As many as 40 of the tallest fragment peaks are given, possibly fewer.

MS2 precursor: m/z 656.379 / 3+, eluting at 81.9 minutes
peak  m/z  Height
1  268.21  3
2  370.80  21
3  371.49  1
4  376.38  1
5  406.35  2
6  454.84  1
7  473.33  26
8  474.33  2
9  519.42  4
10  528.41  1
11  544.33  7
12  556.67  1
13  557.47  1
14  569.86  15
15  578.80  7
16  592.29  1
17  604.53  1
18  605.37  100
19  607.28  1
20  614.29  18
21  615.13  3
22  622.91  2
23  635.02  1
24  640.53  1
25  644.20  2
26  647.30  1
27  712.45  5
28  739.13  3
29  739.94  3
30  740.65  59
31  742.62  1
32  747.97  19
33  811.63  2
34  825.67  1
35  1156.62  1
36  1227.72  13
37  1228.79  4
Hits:
1) [TMT6plex]-EGAAPVATETAPVAPK[TMT6plex] 90%
Modifications: a TMT 6/10/11-plex tag on the N-terminus and a TMT 6/10/11-plex tag on K16; Formula: C82[13C]8H149N19[15N]2O27; Share of listed intensity explained: 91%; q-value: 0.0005; Species: Paratrimastix pyriformis; Termini: one end was not made by the enzyme; Order taken from the database: E1-T10, P12-V13, P15-K16
Peak labels: 605.37 [b11-H2O 2+], 740.65 [y5], 473.33 [y2], 370.80 [y5 2+], 747.97 [b14 2+], 614.29 [b11 2+], 569.86 [b10-H2O 2+], 1227.72 [b11], 544.33 [y3], 578.80 [b10 2+], 712.45 [b13 2+], 1228.79 [b11 13C], 519.42 [b9-H2O 2+], 739.13 [b14-H2O 2+], 474.33 [y2 13C], 811.63 [y6], 1156.62 [b10]

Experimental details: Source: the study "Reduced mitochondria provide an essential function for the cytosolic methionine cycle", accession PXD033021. Organism: Paratrimastix pyriformis. Recorded for this sample: material: cells; tmt channels: differential centrifugation subcellular fractions (LOPIT). Peptides were produced with trypsin as the protease. Note that the data were acquired on Orbitrap Fusion with CID fragmentation. Fragment masses are of low resolution, good to about 0.5 m/z.